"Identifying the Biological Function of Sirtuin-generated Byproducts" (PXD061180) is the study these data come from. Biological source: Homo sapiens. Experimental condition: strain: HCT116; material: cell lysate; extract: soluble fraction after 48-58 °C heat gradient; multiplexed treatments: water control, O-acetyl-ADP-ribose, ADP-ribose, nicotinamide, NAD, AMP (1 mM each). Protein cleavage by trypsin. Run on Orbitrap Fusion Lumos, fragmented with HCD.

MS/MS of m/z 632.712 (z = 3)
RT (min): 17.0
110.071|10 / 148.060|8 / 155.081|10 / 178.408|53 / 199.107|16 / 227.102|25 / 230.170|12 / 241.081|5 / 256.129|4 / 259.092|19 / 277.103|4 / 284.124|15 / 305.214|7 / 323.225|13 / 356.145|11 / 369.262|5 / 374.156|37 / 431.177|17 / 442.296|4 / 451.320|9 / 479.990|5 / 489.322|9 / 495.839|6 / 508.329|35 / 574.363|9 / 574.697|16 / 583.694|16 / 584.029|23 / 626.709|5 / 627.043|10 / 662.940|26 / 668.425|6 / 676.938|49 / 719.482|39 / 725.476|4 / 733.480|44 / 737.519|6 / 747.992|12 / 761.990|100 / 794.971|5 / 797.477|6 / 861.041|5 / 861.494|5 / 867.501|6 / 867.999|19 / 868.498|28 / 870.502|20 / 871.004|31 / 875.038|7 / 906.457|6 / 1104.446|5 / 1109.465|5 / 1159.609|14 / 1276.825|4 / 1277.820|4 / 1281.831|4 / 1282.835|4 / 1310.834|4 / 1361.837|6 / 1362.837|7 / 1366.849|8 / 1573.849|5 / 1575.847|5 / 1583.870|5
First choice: (+304.21)-K(+304.21)PRPPPALGPEE, high
Explained intensity: 42%; Bond coverage: 8 of 11; Protein: Protein SET (SET, Q01105); Protein positions: 15-26; Protein's organism: Homo sapiens; Measured neutral mass: 1895.114 Da; Specificity: one end was not made by the enzyme
Ions assigned:
110.071|10 [?] / 148.060|8 [y1] / 155.081|10 [?] / 178.408|53 [?] / 199.107|16 [?] / 227.102|25 [?] / 230.170|12 [?] / 241.081|5 [?] / 256.129|4 [?] / 259.092|19 [y2-H2O] / 277.103|4 [y2] / 284.124|15 [internal GPE] / 305.214|7 [tag ion] / 323.225|13 [?] / 356.145|11 [y3-H2O] / 369.262|5 [b1^2] / 374.156|37 [y3] / 431.177|17 [y4] / 442.296|4 [?] / 451.320|9 [?] / 479.990|5 [?] / 489.322|9 [?] / 495.839|6 [b3^2] / 508.329|35 [?] / 574.363|9 [?] / 574.697|16 [?] / 583.694|16 [?] / 584.029|23 [?] / 626.709|5 [precursor-H2O^3] / 627.043|10 [precursor-H2O^3+i] / 662.940|26 [?] / 668.425|6 [b7-NH3^2] / 676.938|49 [b7^2] / 719.482|39 [?] / 725.476|4 [?] / 733.480|44 [b8^2] / 737.519|6 [b1] / 747.992|12 [?] / 761.990|100 [b9^2] / 794.971|5 [?] / 797.477|6 [?] / 861.041|5 [?] / 861.494|5 [?] / 867.501|6 [?] / 867.999|19 [?] / 868.498|28 [?] / 870.502|20 [?] / 871.004|31 [?] / 875.038|7 [b11^2] / 906.457|6 [y9] / 1104.446|5 [?] / 1109.465|5 [?] / 1159.609|14 [y11] / 1276.825|4 [?] / 1277.820|4 [?] / 1281.831|4 [b6] / 1282.835|4 [b6+i] / 1310.834|4 [?] / 1361.837|6 [?] / 1362.837|7 [?] / 1366.849|8 [?] / 1573.849|5 [?] / 1575.847|5 [?] / 1583.870|5 [?]